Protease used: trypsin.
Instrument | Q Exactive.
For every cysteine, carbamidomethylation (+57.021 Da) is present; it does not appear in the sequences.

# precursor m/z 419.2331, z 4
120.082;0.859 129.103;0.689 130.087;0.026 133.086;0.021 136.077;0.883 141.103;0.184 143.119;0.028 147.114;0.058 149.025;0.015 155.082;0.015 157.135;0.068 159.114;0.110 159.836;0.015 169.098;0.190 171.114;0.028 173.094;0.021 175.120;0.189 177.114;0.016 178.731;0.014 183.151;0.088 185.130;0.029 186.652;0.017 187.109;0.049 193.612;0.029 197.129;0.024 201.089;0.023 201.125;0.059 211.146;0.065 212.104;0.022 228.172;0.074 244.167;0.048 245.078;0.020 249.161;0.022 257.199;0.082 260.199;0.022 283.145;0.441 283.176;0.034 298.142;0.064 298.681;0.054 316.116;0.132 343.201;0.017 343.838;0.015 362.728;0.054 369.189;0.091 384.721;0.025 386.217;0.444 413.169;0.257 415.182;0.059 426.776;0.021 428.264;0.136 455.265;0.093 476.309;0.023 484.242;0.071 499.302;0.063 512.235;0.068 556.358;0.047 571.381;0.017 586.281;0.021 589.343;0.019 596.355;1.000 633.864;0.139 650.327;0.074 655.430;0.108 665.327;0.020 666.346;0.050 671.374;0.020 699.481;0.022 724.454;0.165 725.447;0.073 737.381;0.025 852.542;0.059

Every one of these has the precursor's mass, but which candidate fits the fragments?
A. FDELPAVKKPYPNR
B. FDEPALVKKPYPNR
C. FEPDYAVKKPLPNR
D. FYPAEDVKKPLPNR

Choice D, FYPAEDVKKPLPNR.

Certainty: 99%
Marked peaks: 596.36 [y5] | 136.08 [Y immonium] | 120.08 [F immonium] | 386.22 [y3] | 283.15 [a2] | 413.17 [int. PAED] | 169.10 [int. PA] | 175.12 [y1] | 141.10 [int. PA-CO] | 724.45 [y6] | 633.86 [y11^2] | 316.12 [int. AED] | 455.27 [y12^3] | 369.19 [y3-NH3] | 183.15 [int. PL-CO] | 257.20 [int. KK] | 228.17 [int. VK] | 512.24 [int. PAEDV] | 211.15 [int. PL] | 298.14 [int. PAE] | 499.30 [y4] | 852.54 [y7] | 415.18 [int. AEDV] | 298.68 [y5^2] | 362.73 [y6^2] | 193.61 [y3^2] | 201.09 [int. AE] | 476.31 [y8^2] | 212.10 [int. PN] | 426.78 [y7^2] | 173.09 [int. AE-CO] | 245.08 [int. ED] | 589.34 [y10-H2O^2] | 343.20 [int. DVK]